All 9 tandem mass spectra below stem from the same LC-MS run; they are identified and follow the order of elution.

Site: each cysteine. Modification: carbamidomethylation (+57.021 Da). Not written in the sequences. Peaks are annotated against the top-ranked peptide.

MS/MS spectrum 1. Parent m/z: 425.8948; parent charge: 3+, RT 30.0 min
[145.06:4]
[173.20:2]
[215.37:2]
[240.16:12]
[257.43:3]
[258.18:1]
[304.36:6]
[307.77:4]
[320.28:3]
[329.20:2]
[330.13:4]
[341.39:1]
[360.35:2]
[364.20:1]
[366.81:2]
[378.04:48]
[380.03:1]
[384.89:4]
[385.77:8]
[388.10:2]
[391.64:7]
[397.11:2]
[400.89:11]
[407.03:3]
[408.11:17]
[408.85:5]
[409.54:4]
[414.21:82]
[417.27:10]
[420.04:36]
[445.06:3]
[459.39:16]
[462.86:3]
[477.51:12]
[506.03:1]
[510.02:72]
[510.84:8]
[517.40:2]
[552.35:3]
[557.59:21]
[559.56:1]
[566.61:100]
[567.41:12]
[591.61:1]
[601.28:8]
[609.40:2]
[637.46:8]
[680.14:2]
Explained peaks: 145.06 -> b2, 240.16 -> b3-H2O, 307.77 -> y5²⁺, 378.04 -> y10³⁺, 385.77 -> y7²⁺, 420.04 -> precursor-H2O³⁺, 459.39 -> y8²⁺, 477.51 -> y4, 510.02 -> y9²⁺, 557.59 -> y10-H2O²⁺, 566.61 -> y10²⁺, 601.28 -> y11-NH3²⁺ or y11-H2O²⁺
Call: GSLTFGVHTTQK [very strong, 99%]
Formula: C56H90N16O18
Precursor neutral mass: 1274.663 Da

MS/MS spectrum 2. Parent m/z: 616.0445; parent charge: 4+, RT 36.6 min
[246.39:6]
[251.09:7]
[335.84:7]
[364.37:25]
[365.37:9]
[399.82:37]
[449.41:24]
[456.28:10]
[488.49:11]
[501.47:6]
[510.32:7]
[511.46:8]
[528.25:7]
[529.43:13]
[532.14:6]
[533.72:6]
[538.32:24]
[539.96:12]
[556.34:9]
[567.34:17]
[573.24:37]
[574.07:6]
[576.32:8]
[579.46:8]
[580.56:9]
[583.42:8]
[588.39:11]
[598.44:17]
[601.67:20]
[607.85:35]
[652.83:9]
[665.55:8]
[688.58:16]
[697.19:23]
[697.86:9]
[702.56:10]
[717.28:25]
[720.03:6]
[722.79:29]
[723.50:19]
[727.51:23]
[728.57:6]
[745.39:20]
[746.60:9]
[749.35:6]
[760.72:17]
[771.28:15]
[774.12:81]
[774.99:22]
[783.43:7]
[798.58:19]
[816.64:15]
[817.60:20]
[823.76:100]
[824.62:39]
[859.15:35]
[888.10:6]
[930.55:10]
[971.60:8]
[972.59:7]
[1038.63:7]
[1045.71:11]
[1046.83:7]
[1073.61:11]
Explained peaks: 251.09 -> a2, 456.28 -> b7²⁺ or y5-NH3, 573.24 -> b16³⁺, 697.19 -> y15²⁺, 717.28 -> b5 or b13²⁺, 727.51 -> y8-H2O, 728.57 -> y8-H2O isotope, 745.39 -> y8, 774.12 -> b14²⁺ or b6, 816.64 -> y9, 823.76 -> b15²⁺, 859.15 -> b16²⁺
Call: DYDCYGHGTHVAGIVAGTNVGVAK [strong, 90%]
Formula: C106H161N31O35S
Precursor neutral mass: 2460.149 Da

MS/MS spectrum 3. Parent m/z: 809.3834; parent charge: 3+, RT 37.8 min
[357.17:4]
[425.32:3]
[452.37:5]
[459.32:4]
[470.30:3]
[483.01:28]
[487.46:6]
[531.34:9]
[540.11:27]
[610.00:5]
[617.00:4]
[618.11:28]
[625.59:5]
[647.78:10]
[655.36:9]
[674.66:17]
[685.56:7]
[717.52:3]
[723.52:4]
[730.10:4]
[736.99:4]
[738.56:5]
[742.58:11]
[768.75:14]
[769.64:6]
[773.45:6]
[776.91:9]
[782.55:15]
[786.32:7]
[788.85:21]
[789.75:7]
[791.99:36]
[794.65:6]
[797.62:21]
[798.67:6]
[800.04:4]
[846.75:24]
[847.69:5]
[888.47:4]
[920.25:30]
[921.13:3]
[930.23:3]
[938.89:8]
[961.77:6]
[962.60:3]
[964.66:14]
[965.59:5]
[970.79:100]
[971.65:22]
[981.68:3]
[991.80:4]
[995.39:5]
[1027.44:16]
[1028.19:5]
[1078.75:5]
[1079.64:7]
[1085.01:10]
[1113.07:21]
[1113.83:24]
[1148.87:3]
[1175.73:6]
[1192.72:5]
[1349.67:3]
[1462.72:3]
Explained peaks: 357.17 -> b4-NH3, 459.32 -> a5, 470.30 -> b5-NH3, 483.01 -> y9²⁺, 487.46 -> b5, 540.11 -> y10²⁺ or y5, 618.11 -> y12²⁺, 625.59 -> b12²⁺, 647.78 -> y18³⁺, 655.36 -> y6, 674.66 -> y13²⁺, 738.56 -> y14²⁺, 742.58 -> y21³⁺, 768.75 -> y7, 769.64 -> y7 isotope, 788.85 -> y15²⁺, 846.75 -> y16²⁺, 920.25 -> y17²⁺, 964.66 -> y9, 965.59 -> y9 isotope, 970.79 -> y18²⁺, 1027.44 -> y19²⁺, 1078.75 -> y10, 1079.64 -> b10, 1085.01 -> y20²⁺, 1113.07 -> y21²⁺, 1192.72 -> b11, 1462.72 -> b14
Call: SNGDITM(+15.99)DTQLGVNPVIDNHGGR [very strong, 99%]
Formula: C98H160N32O38S
Precursor neutral mass: 2425.128 Da

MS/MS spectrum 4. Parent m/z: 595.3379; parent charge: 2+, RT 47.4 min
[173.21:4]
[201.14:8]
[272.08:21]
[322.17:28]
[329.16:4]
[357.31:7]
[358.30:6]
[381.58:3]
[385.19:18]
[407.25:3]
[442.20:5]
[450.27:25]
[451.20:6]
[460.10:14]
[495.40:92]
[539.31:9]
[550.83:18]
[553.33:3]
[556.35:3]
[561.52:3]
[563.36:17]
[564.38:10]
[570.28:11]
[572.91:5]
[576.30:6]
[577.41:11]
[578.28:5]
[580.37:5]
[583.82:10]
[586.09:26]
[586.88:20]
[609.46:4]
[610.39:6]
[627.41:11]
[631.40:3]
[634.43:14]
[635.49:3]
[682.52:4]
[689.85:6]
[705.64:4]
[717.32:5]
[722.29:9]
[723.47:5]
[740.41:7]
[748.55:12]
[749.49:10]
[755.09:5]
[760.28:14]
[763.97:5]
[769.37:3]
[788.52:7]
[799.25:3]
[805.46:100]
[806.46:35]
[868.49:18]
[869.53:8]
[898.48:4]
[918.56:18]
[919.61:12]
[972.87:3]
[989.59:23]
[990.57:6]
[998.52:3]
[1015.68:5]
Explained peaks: 173.21 -> a2, 201.14 -> b2, 272.08 -> b3, 322.17 -> y2, 357.31 -> a4, 385.19 -> b4, 442.20 -> b5, 450.27 -> y3, 451.20 -> y3 isotope, 460.10 -> y8²⁺, 495.40 -> y9²⁺, 539.31 -> b6-NH3, 556.35 -> b6, 563.36 -> y4, 609.46 -> b7-H2O, 610.39 -> b7-NH3, 627.41 -> b7, 634.43 -> y5, 635.49 -> y5 isotope, 740.41 -> b8, 748.55 -> y6, 788.52 -> y7-NH3, 805.46 -> y7, 806.46 -> y7 isotope, 868.49 -> b9, 869.53 -> b9 isotope, 918.56 -> y8, 919.61 -> y8 isotope, 989.59 -> y9, 990.57 -> y9 isotope, 998.52 -> b10-NH3, 1015.68 -> b10
Call: SIAIGNALQFR [very strong, 99%]
Formula: C53H88N16O15
Precursor neutral mass: 1188.661 Da

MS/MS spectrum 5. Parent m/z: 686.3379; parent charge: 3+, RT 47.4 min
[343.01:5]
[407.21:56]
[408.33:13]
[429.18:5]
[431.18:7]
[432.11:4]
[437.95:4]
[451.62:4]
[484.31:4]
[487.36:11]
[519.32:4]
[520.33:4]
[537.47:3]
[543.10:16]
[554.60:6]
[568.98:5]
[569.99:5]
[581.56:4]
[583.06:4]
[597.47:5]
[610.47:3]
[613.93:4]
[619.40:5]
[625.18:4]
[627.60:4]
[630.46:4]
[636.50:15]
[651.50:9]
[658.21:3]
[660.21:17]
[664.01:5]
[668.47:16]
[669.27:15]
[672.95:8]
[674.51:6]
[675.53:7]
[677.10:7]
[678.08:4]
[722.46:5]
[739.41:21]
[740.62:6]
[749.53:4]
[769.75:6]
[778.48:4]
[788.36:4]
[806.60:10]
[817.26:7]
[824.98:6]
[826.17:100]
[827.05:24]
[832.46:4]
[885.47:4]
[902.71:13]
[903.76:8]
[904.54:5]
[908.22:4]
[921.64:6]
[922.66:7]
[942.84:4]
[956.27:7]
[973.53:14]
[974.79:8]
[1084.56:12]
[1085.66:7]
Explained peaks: 407.21 -> y3, 408.33 -> y3 isotope, 484.31 -> b4, 487.36 -> b9²⁺, 520.33 -> y4, 543.10 -> y9²⁺, 597.47 -> b5, 651.50 -> b6-NH3 or y11-NH3²⁺, 660.21 -> y11²⁺, 668.47 -> b6, 739.41 -> b7, 806.60 -> y7, 826.17 -> b15²⁺, 902.71 -> b8, 903.76 -> b8 isotope, 908.22 -> y16²⁺, 973.53 -> b9, 1084.56 -> y9, 1085.66 -> y9 isotope
Call: NQIQLAAYAYDDGNIPYK [very strong, 99%]
Formula: C93H137N23O30
Precursor neutral mass: 2055.992 Da

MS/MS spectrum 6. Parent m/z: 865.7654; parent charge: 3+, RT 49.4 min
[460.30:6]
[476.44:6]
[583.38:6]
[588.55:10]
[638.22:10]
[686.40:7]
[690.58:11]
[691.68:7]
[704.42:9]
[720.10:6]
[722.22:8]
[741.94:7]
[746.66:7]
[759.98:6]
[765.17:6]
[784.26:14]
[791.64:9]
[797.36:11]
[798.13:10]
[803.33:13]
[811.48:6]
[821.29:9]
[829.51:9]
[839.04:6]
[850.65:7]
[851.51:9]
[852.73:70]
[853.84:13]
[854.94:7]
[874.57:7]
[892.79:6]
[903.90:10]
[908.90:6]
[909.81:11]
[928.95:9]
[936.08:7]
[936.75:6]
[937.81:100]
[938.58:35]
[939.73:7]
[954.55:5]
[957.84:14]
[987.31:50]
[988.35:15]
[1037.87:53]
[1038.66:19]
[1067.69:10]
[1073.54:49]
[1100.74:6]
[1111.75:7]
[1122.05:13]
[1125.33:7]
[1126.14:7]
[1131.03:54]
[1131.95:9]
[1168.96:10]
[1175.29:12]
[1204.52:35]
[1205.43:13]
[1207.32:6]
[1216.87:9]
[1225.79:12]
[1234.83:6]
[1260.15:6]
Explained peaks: 476.44 -> y4, 690.58 -> y6, 704.42 -> b7-H2O, 722.22 -> b7, 784.26 -> y14²⁺, 791.64 -> y7, 803.33 -> y22³⁺, 829.51 -> b16²⁺, 852.73 -> y15²⁺, 908.90 -> y16²⁺, 937.81 -> y17²⁺, 987.31 -> y18²⁺, 1037.87 -> y19²⁺, 1067.69 -> y9, 1073.54 -> y20²⁺, 1125.33 -> b21²⁺, 1131.03 -> y21²⁺, 1204.52 -> y22²⁺
Call: STFDATVGIHPTTAEEFTTLEVTK [very strong, 99%]
Formula: C115H179N27O41
Precursor neutral mass: 2594.274 Da

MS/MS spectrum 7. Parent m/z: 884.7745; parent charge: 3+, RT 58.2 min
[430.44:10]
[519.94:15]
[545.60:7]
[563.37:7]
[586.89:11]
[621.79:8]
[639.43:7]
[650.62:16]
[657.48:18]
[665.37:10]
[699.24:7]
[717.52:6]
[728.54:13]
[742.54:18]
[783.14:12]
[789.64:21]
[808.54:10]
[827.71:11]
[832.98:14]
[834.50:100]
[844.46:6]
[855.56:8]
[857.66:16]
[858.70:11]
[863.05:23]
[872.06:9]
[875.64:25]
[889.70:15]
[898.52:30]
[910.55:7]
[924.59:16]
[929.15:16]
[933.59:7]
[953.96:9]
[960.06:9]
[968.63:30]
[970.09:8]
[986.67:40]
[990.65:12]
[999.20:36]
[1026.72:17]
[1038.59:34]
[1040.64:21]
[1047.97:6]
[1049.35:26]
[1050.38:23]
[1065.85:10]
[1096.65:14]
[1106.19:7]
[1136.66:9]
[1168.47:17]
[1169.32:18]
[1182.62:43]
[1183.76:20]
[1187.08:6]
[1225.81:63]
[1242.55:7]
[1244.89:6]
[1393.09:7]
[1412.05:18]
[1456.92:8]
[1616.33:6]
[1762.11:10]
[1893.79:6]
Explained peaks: 430.44 -> y4, 519.94 -> y10²⁺, 545.60 -> y5, 639.43 -> b6-H2O, 657.48 -> b6, 717.52 -> y7, 728.54 -> b7 or y14²⁺, 857.66 -> b8, 858.70 -> b8 isotope, 875.64 -> y9, 889.70 -> b17²⁺ or y18-H2O²⁺, 898.52 -> y18²⁺, 968.63 -> b19²⁺, 986.67 -> b9, 1038.59 -> y10, 1049.35 -> y21²⁺, 1096.65 -> y22-H2O²⁺, 1242.55 -> y12, 1244.89 -> b25-H2O²⁺
Call: ESLLLTAEEPGGNVGFYSADGDLLGK [strong, 90%]
Formula: C117H182N28O42
Precursor neutral mass: 2651.302 Da

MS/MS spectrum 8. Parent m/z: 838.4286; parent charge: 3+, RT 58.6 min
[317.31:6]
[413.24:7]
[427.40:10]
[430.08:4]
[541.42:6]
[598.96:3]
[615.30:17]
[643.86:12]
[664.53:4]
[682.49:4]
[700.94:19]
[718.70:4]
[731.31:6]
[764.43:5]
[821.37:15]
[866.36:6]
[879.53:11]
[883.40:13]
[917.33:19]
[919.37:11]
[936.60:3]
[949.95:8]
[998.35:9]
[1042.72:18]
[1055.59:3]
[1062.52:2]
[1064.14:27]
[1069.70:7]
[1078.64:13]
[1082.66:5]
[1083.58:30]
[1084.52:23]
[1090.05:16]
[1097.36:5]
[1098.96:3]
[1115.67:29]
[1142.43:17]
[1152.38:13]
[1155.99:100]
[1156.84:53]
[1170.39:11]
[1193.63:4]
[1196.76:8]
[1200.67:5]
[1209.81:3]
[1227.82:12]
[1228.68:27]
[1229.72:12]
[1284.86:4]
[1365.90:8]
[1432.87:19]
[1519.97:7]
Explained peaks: 317.31 -> y3, 413.24 -> y4-NH3, 427.40 -> b4, 541.42 -> y5-H2O, 615.30 -> y11²⁺, 643.86 -> y12²⁺, 731.31 -> y7, 764.43 -> y15²⁺, 879.53 -> y17²⁺, 919.37 -> y9, 949.95 -> b18²⁺, 1042.72 -> b20²⁺, 1082.66 -> y10, 1090.05 -> b21-H2O²⁺, 1142.43 -> y22-H2O²⁺, 1155.99 -> b22²⁺, 1200.67 -> y23²⁺, 1209.81 -> b12-H2O, 1227.82 -> b12, 1284.86 -> b13
Call: IVLTAEETEGALGFYSTDGELLGK [strong, 90%]
Formula: C112H177N25O40
Precursor neutral mass: 2512.264 Da

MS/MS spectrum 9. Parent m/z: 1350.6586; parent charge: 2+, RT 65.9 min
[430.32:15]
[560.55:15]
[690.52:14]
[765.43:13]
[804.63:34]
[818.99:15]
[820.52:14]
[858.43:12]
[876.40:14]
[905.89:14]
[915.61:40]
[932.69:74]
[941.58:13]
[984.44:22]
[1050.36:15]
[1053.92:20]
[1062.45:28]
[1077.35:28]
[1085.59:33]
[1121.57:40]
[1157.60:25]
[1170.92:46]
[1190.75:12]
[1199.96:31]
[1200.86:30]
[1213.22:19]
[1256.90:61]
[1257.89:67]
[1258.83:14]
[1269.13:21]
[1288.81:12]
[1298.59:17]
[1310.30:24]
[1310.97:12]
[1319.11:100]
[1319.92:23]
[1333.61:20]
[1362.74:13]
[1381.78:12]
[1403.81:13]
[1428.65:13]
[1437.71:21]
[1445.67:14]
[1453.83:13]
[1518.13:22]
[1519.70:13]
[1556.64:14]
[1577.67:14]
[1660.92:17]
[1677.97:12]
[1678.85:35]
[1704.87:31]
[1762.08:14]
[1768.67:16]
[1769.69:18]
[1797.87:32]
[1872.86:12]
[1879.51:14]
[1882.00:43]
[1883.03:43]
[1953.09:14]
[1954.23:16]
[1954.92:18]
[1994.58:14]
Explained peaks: 430.32 -> y4, 560.55 -> y5-NH3 or a7, 690.52 -> y6, 804.63 -> y7, 858.43 -> b10-H2O, 876.40 -> b10, 915.61 -> y8-NH3, 932.69 -> y8, 941.58 -> y17²⁺, 1085.59 -> y20²⁺, 1170.92 -> y22²⁺, 1199.96 -> y11, 1200.86 -> y11 isotope, 1256.90 -> y12, 1403.81 -> y13, 1660.92 -> y15-NH3, 1677.97 -> y15, 1882.00 -> y17, 1883.03 -> y17 isotope, 1953.09 -> y18, 1954.23 -> y18 isotope
Call: VGGFVAGCAGFCNM(+15.99)GPGIQNLFGLLK [very strong, 99%]
Formula: C120H186N32O33S3
Precursor neutral mass: 2699.303 Da

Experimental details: The biological source of the sample is Acanthamoeba castellanii. EVs isolated from cell-free PYG culture medium by centrifugation and exosome isolation reagent; 10 µg protein reduced, alkylated, trypsin digested in solution, desalted; nanoLC-LTQ-Orbitrap, CID, label-free. Conditions of this sample: strain: ATCC 30010; material: extracellular vesicles from culture supernatant; medium: PYG medium (proteose peptone yeast extract glucose); extract: exosome-like vesicle protein, trypsin digest, desalted. Peptides were generated by digestion with trypsin. Which instrument and fragmentation? LTQ Orbitrap and CID. Fragment m/z values are accurate only to about 0.5.